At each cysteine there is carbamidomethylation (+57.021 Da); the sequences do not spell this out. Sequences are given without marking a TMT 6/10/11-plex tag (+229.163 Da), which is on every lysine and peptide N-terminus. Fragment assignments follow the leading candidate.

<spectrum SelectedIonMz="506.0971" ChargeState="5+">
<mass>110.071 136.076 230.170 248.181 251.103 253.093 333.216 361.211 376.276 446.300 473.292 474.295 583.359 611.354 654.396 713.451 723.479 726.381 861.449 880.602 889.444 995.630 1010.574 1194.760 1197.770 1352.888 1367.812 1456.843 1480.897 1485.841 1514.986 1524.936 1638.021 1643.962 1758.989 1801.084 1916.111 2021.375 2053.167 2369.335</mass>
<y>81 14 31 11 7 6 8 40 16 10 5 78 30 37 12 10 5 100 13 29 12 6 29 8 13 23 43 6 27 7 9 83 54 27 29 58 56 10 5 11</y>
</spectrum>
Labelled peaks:
  376.28 y1
  880.60 y3
  995.63 y4
  1352.89 y5
  1524.94 y7
  1638.02 y8
  1801.08 y9
  1916.11 y10
  2053.17 y11
  361.21 b1
  474.30 b2
  611.35 b3
  726.38 b4
  889.44 b5
  333.22 a1
  446.30 a2
  583.36 a3
  861.45 a5
  253.09 HD internal
  473.29 DK internal
  110.07 imm. H
  136.08 imm. Y
  230.17 whole tag
Candidates:
  MLHDYIGDKDFKK (near certain)
Chemical formula: C105[13C]16H192N22[15N]4O29S | Calculated mass: 2525.4487 Da | Matched intensity: 75% | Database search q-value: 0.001

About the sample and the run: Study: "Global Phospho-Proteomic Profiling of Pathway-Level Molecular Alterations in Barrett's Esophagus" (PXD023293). The sample under study is from Homo sapiens. The digest was prepared with trypsin. Which instrument? Q Exactive HF-X. The peak lists were processed by MaxQuant, which moves fragments of known charge to their 1+ m/z.